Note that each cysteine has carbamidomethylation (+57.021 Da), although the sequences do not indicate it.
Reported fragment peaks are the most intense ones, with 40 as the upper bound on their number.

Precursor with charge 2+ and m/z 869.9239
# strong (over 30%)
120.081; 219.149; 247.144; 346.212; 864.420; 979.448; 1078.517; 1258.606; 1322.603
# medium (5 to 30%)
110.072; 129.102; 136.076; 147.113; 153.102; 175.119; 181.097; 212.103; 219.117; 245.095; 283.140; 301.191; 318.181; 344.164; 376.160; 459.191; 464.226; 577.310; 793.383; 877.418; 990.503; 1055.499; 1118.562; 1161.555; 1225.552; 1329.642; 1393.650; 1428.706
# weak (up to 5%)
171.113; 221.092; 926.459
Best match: FVVAPM(ox)VDASELAW(diox)R
ID confidence: 0.90
Formula: C78H119N19O24S; Intensity explained: 82%; Bonds covered: 11 of 14; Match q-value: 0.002; Residues the ladder does not order: F1-V2, S10-E11, A13-W14
Explained peaks:
ion	m/z
y1	175.12
y3	464.23
y4	577.31
y6	793.38
y7	864.42
y8	979.45
y9	1078.52
y10	1225.55
y11	1322.60
y12	1393.65
b2	247.14
b3	346.21
y2-NH3	376.16
y10-CH4SO	1161.56
y11-CH4SO	1258.61
y12-CH4SO	1329.64
y13-CH4SO	1428.71
a2	219.15
VA internal	171.11
PM(ox) internal	245.10
PM(ox)V internal	344.16
PM(ox)VD internal	459.19
Imm-F	120.08

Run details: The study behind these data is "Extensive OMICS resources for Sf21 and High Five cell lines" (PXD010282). Organisms in this study: Spodoptera frugiperda and Trichoplusia ni. Sample conditions: strain: Sf21; material: cells; extract: tryptic peptides, high pH reversed-phase prefractionated; method: MaxQuant Andromeda peak list, HCD FTMS. Protein digestion was performed with trypsin. These are deconvoluted peaks, so an ion of higher charge, the precursor included, can appear at its 1+ m/z.